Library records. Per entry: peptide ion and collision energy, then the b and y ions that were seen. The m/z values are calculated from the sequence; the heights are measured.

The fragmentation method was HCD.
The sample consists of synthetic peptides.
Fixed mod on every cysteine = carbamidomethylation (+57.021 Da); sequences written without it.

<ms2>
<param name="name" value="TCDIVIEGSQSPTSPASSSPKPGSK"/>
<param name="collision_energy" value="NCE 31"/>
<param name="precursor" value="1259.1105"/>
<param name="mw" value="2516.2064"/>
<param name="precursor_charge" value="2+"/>
<x>234.145 262.086 291.166 377.113 388.219 490.197 516.314 589.265 613.367 700.399 702.349 787.431 831.392 843.918 874.463 888.413 908.440 964.982 975.445 1014.516 1042.553 1071.058 1103.504 1128.571 1129.585 1190.536 1230.632 1327.685 1414.717 1542.776 1629.808 1686.829 1815.872 1928.956</x>
<RelativeIntensity>3 12 3 66 69 74 4 72 36 19 30 12 16 6 23 9 12 21 7 18 62 10 6 6 17 17 6 100 56 15 15 51 35 20</RelativeIntensity>
<annotation>"y2" "b2" "y3" "b3" "y4" "b4" "y5" "b5" "y6" "y7" "b6" "y8" "b7" "y18^2+" "y9" "b8" "y19^2+" "y20^2+" "b9" "y21^2+" "y11" "y22^2+" "b10" "y23^2+" "y12" "b11" "y13" "y14" "y15" "y16" "y17" "y18" "y19" "y20"</annotation>
</ms2>

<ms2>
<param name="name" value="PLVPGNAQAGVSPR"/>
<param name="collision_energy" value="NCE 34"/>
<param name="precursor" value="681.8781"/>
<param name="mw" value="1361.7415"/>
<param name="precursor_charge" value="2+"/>
<x>175.119 211.144 272.172 310.213 359.204 515.294 527.275 576.810 586.331 714.389 785.426 899.469 956.491 1053.544 1152.612</x>
<RelativeIntensity>28 100 7 13 17 6 34 9 8 6 7 5 11 91 7</RelativeIntensity>
<annotation>"y1" "b2" "y2" "b3" "y3" "y5" "y11^2+" "y12^2+" "y6" "y7" "y8" "y9" "y10" "y11" "y12"</annotation>
</ms2>

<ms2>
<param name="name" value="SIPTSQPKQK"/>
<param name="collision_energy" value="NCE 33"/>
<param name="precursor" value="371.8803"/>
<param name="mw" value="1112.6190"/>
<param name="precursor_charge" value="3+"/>
<x>147.113 201.123 250.663 275.171 358.208 403.266 408.732 457.259 500.319 628.378 715.410 816.457</x>
<RelativeIntensity>15 18 2 19 8 7 16 18 100 5 33 43</RelativeIntensity>
<annotation>"y1" "b2" "y4^2+" "y2" "y6^2+" "y3" "y7^2+" "y8^2+" "y4" "y5" "y6" "y7"</annotation>
</ms2>

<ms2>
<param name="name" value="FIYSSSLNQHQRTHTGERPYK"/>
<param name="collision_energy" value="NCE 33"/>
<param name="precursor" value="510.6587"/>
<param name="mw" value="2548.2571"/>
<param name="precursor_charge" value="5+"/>
<x>147.113 261.160 310.176 407.229 458.241 494.254 503.927 567.281 584.628 622.322 622.828 651.333 680.344 686.858 709.354 749.394 755.387 819.416 876.438</x>
<RelativeIntensity>23 20 4 4 11 6 8 10 20 19 11 37 65 12 100 9 17 10 20</RelativeIntensity>
<annotation>"y1" "b2" "y2" "y3" "y11^3+" "y8^2+" "y12^3+" "b14^3+" "y14^3+" "y15^3+" "y10^2+" "y16^3+" "y17^3+" "y11^2+" "y18^3+" "y6" "y12^2+" "y13^2+" "y14^2+"</annotation>
</ms2>

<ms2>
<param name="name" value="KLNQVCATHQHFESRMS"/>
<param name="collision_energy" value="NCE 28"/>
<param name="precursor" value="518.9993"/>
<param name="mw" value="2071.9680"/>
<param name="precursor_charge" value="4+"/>
<x>106.050 378.671 420.524 458.239 480.223 484.288 497.547 530.570 579.759 583.356 609.266 611.270 630.283 648.965 659.328 665.802 745.817 756.334 795.351</x>
<RelativeIntensity>25 20 9 7 25 33 15 12 31 26 24 24 41 41 16 65 100 12 18</RelativeIntensity>
<annotation>"y1" "y6^2+" "y10^3+" "b8^2+" "y4" "b4" "y12^3+" "y13^3+" "y9^2+" "b5" "y5" "y15^3+" "y10^2+" "y16^3+" "b11^2+" "y11^2+" "y12^2+" "y6" "y13^2+"</annotation>
</ms2>

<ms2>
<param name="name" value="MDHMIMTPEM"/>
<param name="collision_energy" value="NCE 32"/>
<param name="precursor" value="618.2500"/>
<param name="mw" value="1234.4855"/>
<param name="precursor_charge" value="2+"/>
<x>150.058 279.101 376.154 384.134 477.201 515.174 628.258 759.299 860.346</x>
<RelativeIntensity>59 12 100 81 10 90 82 42 43</RelativeIntensity>
<annotation>"y1" "y2" "y3" "b3" "y4" "b4" "b5" "b6" "b7"</annotation>
</ms2>

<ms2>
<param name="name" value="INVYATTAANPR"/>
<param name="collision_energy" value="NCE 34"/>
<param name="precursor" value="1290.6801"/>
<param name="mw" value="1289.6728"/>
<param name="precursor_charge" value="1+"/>
<x>175.119 228.134 272.172 327.203 386.215 457.252 490.266 528.289 561.303 629.337 662.351 730.384 763.398 801.421 834.436 905.473 964.485 1019.516 1063.553 1116.568</x>
<RelativeIntensity>18 66 100 68 21 21 17 29 26 19 10 13 7 12 9 13 9 6 8 3</RelativeIntensity>
<annotation>"y1" "b2" "y2" "b3" "y3" "y4" "b4" "y5" "b5" "y6" "b6" "y7" "b7" "y8" "b8" "b9" "y9" "b10" "y10" "b11"</annotation>
</ms2>

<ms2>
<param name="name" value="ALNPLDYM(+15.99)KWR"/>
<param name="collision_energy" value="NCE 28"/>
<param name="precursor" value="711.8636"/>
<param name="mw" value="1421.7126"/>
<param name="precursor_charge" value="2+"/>
<x>175.119 185.128 299.171 361.198 396.224 400.200 457.713 489.293 509.308 514.255 562.781 619.803 624.335 624.808 636.329 676.345 787.398 799.392 914.419 934.434 1027.503 1062.529 1124.556 1238.599 1248.608</x>
<RelativeIntensity>5 30 21 7 4 1 1 3 1 3 100 65 3 1 4 5 1 13 14 1 6 1 42 8 1</RelativeIntensity>
<annotation>"y1" "b2" "b3" "y2" "b4" "y5^2+" "y6^2+" "y3" "b5" "y7^2+" "y8^2+" "y9^2+" "b6" "b10^2+" "y4" "y10^2+" "b7" "y5" "y6" "b8" "y7" "b9" "y8" "y9" "b10"</annotation>
</ms2>